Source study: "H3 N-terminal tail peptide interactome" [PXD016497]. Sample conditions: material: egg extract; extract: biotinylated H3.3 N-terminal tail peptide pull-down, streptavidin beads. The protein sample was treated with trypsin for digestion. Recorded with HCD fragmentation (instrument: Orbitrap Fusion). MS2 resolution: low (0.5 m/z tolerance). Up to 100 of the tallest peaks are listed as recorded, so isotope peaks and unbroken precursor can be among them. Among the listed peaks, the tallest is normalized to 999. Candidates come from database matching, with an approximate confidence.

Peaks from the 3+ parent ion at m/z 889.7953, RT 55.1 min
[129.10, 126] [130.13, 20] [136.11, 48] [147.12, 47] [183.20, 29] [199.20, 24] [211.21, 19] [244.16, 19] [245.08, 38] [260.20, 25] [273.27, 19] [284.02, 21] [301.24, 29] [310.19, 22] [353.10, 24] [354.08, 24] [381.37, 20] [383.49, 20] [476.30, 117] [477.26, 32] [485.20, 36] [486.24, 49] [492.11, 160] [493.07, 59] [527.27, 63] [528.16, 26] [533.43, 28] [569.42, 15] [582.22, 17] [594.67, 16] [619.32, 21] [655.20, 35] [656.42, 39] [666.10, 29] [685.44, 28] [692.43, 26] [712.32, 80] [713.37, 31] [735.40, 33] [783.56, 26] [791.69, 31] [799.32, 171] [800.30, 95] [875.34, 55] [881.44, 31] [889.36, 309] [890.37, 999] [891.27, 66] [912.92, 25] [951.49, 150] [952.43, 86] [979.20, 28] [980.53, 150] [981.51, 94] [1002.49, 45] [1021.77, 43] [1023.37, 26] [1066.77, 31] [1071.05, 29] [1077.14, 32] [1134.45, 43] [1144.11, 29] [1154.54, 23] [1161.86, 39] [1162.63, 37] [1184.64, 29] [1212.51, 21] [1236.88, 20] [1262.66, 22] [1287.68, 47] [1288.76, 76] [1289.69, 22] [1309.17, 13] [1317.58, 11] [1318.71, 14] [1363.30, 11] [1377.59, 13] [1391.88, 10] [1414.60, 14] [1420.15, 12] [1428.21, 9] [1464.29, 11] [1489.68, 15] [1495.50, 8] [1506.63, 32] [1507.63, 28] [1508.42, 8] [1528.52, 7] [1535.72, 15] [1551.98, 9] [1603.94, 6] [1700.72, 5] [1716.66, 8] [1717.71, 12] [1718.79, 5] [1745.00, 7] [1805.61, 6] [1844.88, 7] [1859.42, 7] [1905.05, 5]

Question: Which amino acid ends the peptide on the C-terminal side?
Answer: K, lysine.

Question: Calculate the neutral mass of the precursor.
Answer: 2666.364 Da, calculated as (m/z − 1.00728) × 3.

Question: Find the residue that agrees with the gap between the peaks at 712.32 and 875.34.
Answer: The gap is 163.02, which matches tyrosine (Y), residue mass 163.06.

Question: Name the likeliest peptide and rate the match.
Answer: HYALAGVYEEEDEPIPAQKPGILK, probability 99%

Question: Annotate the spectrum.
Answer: y1-H2O = 129.10, Imm-Y = 136.11, y1 = 147.12, y2 = 260.20, y9(2+) = 476.30, b4 = 485.20, y5 = 527.27, y5+i = 528.16, b7 = 712.32, b7+i = 713.37, y7 = 783.56, b8 = 875.34, y9 = 951.49, y9+i = 952.43, b19(2+) = 1071.05, b11 = 1262.66, b12 = 1377.59, b13 = 1506.63, b13+i = 1507.63, b15 = 1716.66

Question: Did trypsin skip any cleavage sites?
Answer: No missed cleavages.

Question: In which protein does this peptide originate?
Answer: Huntingtin-interacting protein 1-related protein (XELAEV_18010617mg, A0A974DUG8), residues 1009 to 1032.